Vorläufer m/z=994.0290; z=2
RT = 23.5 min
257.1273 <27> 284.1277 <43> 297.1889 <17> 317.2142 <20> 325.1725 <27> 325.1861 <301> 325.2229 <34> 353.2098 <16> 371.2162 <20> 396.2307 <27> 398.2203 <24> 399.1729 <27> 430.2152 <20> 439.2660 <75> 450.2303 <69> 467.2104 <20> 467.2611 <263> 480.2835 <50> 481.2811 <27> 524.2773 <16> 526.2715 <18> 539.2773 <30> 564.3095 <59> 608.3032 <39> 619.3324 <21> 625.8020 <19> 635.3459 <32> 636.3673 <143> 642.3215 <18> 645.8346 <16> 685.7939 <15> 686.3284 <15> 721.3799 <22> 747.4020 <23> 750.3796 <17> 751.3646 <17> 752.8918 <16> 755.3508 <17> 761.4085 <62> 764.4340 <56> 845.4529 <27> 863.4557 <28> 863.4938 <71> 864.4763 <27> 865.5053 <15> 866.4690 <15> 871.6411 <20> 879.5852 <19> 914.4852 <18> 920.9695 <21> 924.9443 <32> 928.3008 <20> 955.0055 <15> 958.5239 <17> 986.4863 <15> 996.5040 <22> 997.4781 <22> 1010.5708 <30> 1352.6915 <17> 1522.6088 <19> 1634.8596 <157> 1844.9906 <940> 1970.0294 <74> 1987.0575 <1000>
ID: AAPINPADINFVQGVYGLK - 99%
Elemental formula: C92H143N23O26; Explained intensity: 78%; From protein: enoyl-[acyl-carrier-protein] reductase (Amuc_1190, B2URD0); Position in protein: 41-59; Organism: Akkermansia muciniphila; Neutral mass: 1986.043 Da; Order not shown by the fragments: P3-I4, G14-V15, G17-K19
Marked peaks:
ion	m/z
y3	317.21
PIN internal	325.19
a5	439.27
b5-NH3	450.23
b5	467.26
y4	480.28
b6	564.31
PINPAD internal	608.30
b7	635.35
y6	636.37
y7-NH3	747.40
b8	750.38
y7	764.43
b9-H2O	845.45
b9	863.46
y8	863.49
y17-NH3++	914.49
y18++	958.52
y9	1010.57
y15	1634.86
y17	1844.99
parent	1987.06

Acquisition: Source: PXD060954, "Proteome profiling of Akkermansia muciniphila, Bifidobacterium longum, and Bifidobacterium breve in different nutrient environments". Species of origin: Akkermansia muciniphila ATCC BAA-835. The proteins underwent trypsin digestion. Acquired on timsTOF Pro.